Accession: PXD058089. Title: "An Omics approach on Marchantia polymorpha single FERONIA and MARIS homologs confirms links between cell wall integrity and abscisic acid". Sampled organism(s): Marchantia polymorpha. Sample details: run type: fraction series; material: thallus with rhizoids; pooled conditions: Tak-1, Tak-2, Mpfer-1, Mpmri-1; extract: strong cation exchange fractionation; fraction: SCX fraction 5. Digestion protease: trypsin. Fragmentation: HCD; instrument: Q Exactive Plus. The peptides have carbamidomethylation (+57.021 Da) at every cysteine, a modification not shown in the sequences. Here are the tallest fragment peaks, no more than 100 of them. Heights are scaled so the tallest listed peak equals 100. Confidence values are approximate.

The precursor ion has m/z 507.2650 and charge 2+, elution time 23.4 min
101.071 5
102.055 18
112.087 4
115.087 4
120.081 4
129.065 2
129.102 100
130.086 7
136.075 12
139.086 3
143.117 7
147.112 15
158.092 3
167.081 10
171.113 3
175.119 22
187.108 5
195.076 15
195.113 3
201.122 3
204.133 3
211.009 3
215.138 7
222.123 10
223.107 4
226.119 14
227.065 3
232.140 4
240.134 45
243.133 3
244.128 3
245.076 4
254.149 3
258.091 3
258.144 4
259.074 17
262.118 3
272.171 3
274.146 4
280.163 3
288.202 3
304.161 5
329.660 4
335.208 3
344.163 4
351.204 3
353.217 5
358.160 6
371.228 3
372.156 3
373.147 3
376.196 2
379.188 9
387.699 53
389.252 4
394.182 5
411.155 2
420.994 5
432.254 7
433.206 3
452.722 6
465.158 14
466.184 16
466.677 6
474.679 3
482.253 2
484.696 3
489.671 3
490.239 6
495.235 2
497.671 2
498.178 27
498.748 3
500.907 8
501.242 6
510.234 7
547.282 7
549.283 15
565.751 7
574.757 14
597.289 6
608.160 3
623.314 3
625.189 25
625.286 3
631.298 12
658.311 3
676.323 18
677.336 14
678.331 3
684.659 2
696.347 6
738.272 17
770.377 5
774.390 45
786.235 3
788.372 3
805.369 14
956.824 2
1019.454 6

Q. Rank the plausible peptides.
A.
1) (pyro)-QKPQCTLR: 99%

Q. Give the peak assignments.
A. 101.071 [imm. Q] | 112.087 [imm. R-NH3] | 158.092 [y1-NH3] | 175.119 [y1] | 222.123 [b2-H2O] | 223.107 [b2-NH3] | 240.134 [b2] | 288.202 [y2] | 379.188 [y6-NH3 2+] | 387.699 [y6 2+] | 389.252 [y3] | 498.748 [prec-NH3 2+] | 549.283 [y4] | 677.336 [y5] | 774.390 [y6]
Likely co-fragmented peptide: EKIEDVEEDKER (3+), giving 258.144 [b2] | 304.161 [y2] | 371.228 [b3] | 432.254 [y3] | 547.282 [y4] | 676.323 [y5] | 805.369 [y6]